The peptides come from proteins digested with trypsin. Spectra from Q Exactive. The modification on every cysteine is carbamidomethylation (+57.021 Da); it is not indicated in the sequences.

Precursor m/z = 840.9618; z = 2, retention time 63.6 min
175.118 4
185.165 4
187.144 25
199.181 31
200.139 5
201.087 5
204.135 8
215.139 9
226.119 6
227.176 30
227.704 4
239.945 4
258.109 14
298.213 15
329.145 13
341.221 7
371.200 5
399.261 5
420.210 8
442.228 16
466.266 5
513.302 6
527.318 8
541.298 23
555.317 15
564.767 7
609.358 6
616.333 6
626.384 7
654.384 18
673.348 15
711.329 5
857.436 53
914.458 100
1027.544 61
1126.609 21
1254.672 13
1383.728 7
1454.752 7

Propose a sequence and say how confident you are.
* LIAEGAVLGPSGPVTDGK (near certain)

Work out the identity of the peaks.
a2 = 199.181; int AE = 201.087; y2 = 204.135; b2 = 227.176; int AEG = 258.109; b3 = 298.213; int AEGA = 329.145; int GAVL = 341.221; y4 = 420.210; b5-H2O = 466.266; a6 = 527.318; b6 = 555.317; y6 = 616.333; a7 = 626.384; b7 = 654.384; y7 = 673.348; y9 = 857.436; y10 = 914.458; y11 = 1027.544; y12 = 1126.609; y14 = 1254.672; y15 = 1383.728; y16 = 1454.752

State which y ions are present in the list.
y2, y4, y6, y7, y9, y10, y11, y12, y14, y15 and y16.

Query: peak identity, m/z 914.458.
Ion y10 is the peak at m/z 914.458: the last 10 residues (GPSGPVTDGK), charge 1+.

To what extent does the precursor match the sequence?
The m/z calculates to 840.9620, so the error is -0.2 ppm.